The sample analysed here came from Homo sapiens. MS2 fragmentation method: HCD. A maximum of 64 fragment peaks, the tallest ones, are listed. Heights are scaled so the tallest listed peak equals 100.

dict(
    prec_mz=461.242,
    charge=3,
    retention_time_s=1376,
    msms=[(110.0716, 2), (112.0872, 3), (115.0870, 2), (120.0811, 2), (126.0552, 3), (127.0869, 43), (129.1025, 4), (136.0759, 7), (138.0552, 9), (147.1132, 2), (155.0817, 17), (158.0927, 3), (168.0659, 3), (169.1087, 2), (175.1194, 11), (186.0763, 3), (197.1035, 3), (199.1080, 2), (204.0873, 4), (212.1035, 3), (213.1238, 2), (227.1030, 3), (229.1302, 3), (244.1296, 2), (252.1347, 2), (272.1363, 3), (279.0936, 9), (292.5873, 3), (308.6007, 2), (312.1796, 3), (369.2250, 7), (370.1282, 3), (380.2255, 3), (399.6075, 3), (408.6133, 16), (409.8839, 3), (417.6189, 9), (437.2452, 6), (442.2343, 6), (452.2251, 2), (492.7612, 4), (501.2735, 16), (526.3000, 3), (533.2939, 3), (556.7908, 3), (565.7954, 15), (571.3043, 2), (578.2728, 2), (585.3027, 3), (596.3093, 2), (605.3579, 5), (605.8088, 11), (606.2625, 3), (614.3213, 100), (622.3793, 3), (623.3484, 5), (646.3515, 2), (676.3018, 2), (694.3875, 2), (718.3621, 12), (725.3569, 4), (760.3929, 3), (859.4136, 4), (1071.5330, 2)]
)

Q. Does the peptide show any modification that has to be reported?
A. Yes. Modification entry: deamidation on Q4.

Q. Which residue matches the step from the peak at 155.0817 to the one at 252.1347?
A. The match is proline (P): gap 97.0530, residue mass 97.0528.

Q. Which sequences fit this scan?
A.
1. GPPQ[+0.9840]QGGHPRPPR (confidence 0.98)

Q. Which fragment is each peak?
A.
H immonium: 110.0716
R-17 immonium: 112.0872
a2: 127.0869
b2: 155.0817
y1-17: 158.0927
y1: 175.1194
int. PQ[+0.9840]-28: 199.1080
int. PQ[+0.9840]: 227.1030
b3: 252.1347
y3: 369.2250
y6^2: 380.2255
y11^3: 409.8839
y8^2: 437.2452
y12^3: 442.2343
y9-17^2: 492.7612
y9^2: 501.2735
y10^2: 565.7954
y5-17: 605.3579
y11-17^2: 605.8088
int. PQ[+0.9840]QGGH: 606.2625
y11^2: 614.3213
y5: 622.3793